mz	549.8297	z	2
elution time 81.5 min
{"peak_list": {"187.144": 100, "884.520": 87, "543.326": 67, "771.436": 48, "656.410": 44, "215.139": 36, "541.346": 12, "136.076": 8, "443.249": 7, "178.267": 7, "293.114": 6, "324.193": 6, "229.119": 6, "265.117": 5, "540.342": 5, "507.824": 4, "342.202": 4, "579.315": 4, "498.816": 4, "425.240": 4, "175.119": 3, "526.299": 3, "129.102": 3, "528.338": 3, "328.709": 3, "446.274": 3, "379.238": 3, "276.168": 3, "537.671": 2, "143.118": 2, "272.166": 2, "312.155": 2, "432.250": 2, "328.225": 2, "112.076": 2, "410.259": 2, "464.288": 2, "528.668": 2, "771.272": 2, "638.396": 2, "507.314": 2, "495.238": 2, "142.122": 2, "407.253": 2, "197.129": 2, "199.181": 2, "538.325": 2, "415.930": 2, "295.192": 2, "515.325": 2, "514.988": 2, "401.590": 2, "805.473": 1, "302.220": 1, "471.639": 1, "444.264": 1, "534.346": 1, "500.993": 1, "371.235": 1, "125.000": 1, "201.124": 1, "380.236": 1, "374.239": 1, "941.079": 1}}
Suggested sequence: TIIDLPGITR (0.50); alternatively TLIDLPGITR (0.50)
Mass alone cannot separate the I and L versions.
Observed mass: 1097.645 Da
Assignments for the first candidate: 175.119 y1 | 276.168 y2 | 446.274 y4 | 543.326 y5 | 272.166 y5^2+ | 656.410 y6 | 328.709 y6^2+ | 771.436 y7 | 884.520 y8 | 215.139 b2 | 328.225 b3 | 443.249 b4 | 526.299 y5-17 | 638.396 y6-18 | 197.129 b2-18 | 425.240 b4-18 | 538.325 b5-18 | 187.144 a2 | 201.124 internal-ID-28 | 229.119 internal-ID | 342.202 internal-IID

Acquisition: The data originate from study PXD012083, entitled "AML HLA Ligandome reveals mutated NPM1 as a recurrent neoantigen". In terms of species, the sample is from Homo sapiens. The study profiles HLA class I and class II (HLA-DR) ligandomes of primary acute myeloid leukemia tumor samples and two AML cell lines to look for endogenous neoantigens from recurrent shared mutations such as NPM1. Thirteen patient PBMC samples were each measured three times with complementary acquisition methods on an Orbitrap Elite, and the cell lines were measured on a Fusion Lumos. Sample conditions: clinical group: acute myeloid leukemia; extract: HLA-bound peptides (immunoprecipitation). The peptides went into the measurement without being digested by a protease. Which fragmentation method? HCD.